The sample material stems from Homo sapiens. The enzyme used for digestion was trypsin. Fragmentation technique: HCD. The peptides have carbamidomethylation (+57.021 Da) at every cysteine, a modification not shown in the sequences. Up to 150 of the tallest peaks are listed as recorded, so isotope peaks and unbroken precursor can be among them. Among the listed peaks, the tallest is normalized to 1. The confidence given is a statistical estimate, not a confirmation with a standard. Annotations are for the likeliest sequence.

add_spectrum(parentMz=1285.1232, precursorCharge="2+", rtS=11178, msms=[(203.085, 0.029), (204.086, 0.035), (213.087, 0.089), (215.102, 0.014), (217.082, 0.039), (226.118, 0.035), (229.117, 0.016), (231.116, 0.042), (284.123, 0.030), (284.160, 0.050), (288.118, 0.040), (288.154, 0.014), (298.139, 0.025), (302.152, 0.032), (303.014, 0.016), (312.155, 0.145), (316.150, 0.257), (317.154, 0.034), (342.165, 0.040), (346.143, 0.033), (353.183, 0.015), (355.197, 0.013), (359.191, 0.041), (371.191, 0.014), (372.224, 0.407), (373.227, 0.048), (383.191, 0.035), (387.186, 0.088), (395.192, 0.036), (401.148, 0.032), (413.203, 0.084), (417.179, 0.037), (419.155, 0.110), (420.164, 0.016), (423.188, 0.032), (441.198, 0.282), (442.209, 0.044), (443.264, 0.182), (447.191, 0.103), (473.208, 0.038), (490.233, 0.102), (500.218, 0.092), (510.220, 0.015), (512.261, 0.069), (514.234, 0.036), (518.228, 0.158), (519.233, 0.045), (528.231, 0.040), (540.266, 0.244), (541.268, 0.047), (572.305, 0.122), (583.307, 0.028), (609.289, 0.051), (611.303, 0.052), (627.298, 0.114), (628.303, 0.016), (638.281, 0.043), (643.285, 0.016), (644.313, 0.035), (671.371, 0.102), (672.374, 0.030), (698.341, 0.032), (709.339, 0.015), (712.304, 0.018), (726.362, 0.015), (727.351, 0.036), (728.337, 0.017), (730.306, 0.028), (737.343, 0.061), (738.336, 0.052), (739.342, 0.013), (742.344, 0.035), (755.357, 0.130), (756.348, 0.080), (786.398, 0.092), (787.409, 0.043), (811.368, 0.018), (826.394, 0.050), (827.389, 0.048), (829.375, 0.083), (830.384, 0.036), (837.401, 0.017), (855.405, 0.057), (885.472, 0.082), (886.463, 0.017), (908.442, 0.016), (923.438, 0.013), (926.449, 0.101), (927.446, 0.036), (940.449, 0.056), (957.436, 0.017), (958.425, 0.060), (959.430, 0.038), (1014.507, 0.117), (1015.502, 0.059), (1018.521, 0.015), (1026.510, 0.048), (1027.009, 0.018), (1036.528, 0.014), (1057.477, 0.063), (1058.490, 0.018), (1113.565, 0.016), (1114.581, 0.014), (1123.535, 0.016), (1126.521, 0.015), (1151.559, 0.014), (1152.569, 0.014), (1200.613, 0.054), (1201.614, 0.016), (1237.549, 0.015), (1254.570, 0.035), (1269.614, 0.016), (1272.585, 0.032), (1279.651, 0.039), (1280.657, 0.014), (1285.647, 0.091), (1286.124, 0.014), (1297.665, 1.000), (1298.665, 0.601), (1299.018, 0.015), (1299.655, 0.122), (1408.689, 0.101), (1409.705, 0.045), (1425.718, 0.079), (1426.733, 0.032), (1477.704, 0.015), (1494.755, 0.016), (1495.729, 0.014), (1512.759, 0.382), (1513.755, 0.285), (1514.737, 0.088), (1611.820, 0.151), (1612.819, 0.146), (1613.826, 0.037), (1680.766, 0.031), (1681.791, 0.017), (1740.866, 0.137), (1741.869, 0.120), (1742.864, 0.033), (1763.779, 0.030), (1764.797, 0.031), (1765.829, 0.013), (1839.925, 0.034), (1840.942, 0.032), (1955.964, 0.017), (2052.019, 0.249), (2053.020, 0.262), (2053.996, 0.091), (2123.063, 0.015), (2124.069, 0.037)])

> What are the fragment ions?
ion	m/z
y4	372.224
y5	443.264
y6	572.305
y7	671.371
y8	786.398
y9	885.472
y10	1014.507
y11	1113.565
y12	1200.613
y13	1297.665
y14	1425.718
y15	1512.759
y16	1611.820
y17	1740.866
y18	1839.925
y20	2052.019
y20++	1026.510
y21	2123.063
b2	217.082
b3	316.150
b4	447.191
b5	518.228
b7	730.306
b8	829.375
b9	958.425
b10	1057.477
b12	1272.585
y4-NH3	355.197
y13-H2O	1279.651
y14-NH3	1408.689
y15-H2O	1494.755
y15-NH3	1495.729
b3-H2O	298.139
b5-H2O	500.218
b7-H2O	712.304
b8-H2O	811.368
b11-H2O	1126.521
b12-H2O	1254.570
b17-H2O	1765.829
a3	288.154
a5	490.233
internal-MA	203.085
internal-PD	213.087
internal-DV	215.102
internal-QP	226.118
internal-VE	229.117
internal-VM	231.116
internal-APD	284.123
internal-PSV	284.160
internal-VMA	302.152
internal-PDV	312.155
internal-DVM	346.143
internal-APDV	383.191
internal-PSVE	413.203
internal-DVMA	417.179
internal-PDVE	441.198
internal-PDVEV	540.266
internal-PDVEVS	627.298
b3 13C	317.154
y4 13C	373.227
b5 13C	519.233
internal-PDVEV 13C	541.268
internal-PDVEVS 13C	628.303
y7 13C	672.374
y8 13C	787.409
b8 13C	830.384
b9 13C	959.430
y10 13C	1015.502
y20++ 13C	1027.009
y12 13C	1201.614
y13-H2O 13C	1280.657
y13 13C	1298.665
y14-NH3 13C	1409.705
y14 13C	1426.733
y15 13C	1513.755
y16 13C	1612.819
y16 13C2	1613.826
y17 13C	1741.869
y17 13C2	1742.864
y18 13C	1840.942
y20 13C	2053.020
y21 13C	2124.069

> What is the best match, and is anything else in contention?
TDVMAPDVEVSQPSVEVDVEAPGAK [very strong]

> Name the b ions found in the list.
b2, b3, b4, b5, b7, b8, b9, b10 and b12.